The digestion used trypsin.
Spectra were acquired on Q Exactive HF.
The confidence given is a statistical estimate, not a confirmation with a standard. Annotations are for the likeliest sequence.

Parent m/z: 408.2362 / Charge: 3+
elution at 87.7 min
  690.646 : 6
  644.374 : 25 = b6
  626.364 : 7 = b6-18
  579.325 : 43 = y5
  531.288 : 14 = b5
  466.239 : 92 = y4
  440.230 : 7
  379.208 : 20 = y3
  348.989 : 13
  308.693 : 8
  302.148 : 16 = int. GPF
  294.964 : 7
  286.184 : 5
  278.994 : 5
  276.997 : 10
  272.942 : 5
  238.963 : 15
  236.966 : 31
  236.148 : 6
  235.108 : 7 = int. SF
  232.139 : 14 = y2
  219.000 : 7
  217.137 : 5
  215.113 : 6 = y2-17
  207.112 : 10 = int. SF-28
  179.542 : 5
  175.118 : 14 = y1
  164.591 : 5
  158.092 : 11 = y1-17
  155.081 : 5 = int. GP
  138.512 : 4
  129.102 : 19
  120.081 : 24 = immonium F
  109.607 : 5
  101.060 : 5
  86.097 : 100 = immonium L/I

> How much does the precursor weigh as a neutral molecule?
Taking the proton mass 1.00728 off the m/z and then multiplying by 3 gives 1221.687 Da.

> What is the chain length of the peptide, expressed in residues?
Number of residues: 11.

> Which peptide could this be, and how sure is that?
TKGPFLLSFGR
Estimated confidence: 99%

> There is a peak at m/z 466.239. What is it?
m/z 466.239, ion y4, the last 4 residues (SFGR), charge 1+.